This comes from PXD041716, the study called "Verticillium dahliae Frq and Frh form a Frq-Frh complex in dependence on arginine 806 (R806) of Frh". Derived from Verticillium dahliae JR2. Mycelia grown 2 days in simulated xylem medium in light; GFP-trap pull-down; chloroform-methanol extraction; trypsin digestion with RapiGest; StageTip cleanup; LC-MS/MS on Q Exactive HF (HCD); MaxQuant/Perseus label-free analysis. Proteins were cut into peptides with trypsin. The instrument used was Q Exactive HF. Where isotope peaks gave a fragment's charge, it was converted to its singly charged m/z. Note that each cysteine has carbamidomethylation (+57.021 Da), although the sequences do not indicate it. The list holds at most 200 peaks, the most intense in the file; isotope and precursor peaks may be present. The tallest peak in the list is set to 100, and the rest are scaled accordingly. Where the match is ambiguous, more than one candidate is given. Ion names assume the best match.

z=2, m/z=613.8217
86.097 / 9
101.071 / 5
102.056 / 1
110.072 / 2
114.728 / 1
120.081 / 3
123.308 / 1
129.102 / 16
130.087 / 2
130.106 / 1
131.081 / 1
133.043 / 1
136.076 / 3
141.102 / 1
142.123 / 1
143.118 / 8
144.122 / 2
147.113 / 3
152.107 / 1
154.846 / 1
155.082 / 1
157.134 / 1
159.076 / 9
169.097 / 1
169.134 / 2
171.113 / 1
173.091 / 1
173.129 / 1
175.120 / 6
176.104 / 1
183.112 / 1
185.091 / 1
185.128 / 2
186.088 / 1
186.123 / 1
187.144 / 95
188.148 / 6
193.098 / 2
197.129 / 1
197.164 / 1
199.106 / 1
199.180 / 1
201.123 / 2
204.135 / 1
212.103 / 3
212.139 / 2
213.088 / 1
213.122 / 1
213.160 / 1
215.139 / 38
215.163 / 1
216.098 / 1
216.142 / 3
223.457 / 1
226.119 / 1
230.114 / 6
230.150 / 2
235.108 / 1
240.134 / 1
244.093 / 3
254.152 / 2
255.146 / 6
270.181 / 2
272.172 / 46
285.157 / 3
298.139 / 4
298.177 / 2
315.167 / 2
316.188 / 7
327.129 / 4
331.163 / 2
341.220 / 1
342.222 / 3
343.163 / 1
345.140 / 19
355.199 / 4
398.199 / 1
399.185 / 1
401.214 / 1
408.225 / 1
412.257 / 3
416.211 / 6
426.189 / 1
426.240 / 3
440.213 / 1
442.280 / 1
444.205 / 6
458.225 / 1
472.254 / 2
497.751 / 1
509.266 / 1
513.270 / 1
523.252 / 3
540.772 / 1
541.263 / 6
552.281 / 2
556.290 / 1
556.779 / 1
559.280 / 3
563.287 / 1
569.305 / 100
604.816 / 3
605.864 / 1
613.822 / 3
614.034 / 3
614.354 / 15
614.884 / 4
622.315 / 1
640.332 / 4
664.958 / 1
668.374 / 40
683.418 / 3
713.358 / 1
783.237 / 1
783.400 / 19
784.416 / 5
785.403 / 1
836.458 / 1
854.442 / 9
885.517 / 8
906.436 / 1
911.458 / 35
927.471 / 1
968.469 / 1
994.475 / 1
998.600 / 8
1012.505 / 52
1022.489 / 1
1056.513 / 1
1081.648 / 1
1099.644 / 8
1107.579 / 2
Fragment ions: 86.097 is immonium L/I | 102.056 is immonium E | 131.081 is internal-TG-CO | 141.102 is internal-PA-CO | 159.076 is internal-TG | 169.097 is internal-PA | 175.120 is y1 | 187.144 is a2 | 188.148 is a2 M+1 | 197.129 is b2-H2O | 212.103 is internal-TGA-H2O | 215.139 is b2 | 216.142 is b2 M+1 | 230.114 is internal-TGA | 244.093 is internal-GAD | 255.146 is y2-NH3 | 272.172 is y2 | 298.139 is internal-PAE | 298.177 is b3-H2O | 316.188 is b3 | 343.163 is internal-GADV | 345.140 is internal-TGAD | 355.199 is b4-H2O | 401.214 is y3 | 426.240 is b5-H2O | 472.254 is y4 | 497.751 is y10-H2O^2 | 541.263 is b6-H2O | 552.281 is y5-NH3 | 559.280 is b6 | 569.305 is y5 | 604.816 is prec-H2O^2 | 613.822 is prec^2 | 640.332 is b7-H2O | 668.374 is y6 | 783.400 is y7 | 854.442 is y8 | 911.458 is y9 | 1012.505 is y10 | 1107.579 is y11-H2O
Best hit: TLTGADVPAEPR, probability 99%
Formula: C52H87N15O19
Bond coverage: 10 of 11
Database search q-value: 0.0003
Measured neutral mass: 1225.629 Da
Specificity: one end was not made by the enzyme
Order not fixed by the main ion series: T1-L2